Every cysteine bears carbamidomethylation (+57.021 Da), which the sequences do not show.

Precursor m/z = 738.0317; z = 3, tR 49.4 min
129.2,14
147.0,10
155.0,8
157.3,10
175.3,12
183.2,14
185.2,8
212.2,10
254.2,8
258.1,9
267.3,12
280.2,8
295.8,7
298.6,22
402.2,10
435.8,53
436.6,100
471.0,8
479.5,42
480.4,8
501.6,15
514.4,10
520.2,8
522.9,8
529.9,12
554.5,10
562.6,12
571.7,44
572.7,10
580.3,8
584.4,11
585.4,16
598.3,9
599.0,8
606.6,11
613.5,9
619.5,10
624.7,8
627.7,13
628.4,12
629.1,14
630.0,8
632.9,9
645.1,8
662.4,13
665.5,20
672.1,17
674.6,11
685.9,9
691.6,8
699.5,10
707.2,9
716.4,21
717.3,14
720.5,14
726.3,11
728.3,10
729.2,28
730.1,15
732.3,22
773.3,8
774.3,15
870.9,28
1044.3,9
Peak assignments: 175.3 [y1], 402.2 [y3], 501.6 [y4], 716.4 [y6], 435.8 [y8 2+], 584.4 [y11 2+], 129.2 [b2], 580.3 [b6], 522.9 [b10 2+], 571.7 [b11 2+], 157.3 [y1-H2O], 479.5 [b9 2+ or y9 2+], 699.5 [y6-NH3 or a7]
Possible sequences:
1. GAQADHFTESPLSPGSQVQVR selected as M+1 (85%)
PTMs: none
Elemental formula: C94H147N29O33
Theoretical neutral mass: 2210.0716 Da
Explained intensity: 27%
Cleavages seen: 9 of 20
Observed mass: 2211.073 Da (M+1 peak)
Residues the ladder does not order: G1-A2, Q3-H6, F7-S10, L12-S13, P14-G15, S16-Q17, Q19-V20

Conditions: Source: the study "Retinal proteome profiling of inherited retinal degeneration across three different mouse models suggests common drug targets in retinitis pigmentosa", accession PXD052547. The sample derives from Mus musculus. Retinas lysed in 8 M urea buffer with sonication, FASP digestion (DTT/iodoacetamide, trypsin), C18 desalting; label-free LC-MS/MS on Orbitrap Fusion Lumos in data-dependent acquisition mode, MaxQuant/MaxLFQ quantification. Sample conditions: material: retina; genotype: RhoP23H/WT heterozygous; health: retinitis pigmentosa model (autosomal dominant). The digestion used trypsin. For these measurements the instrument was Orbitrap Fusion Lumos and fragmentation was done by HCD. Fragment masses are of low resolution, good to about 0.5 m/z.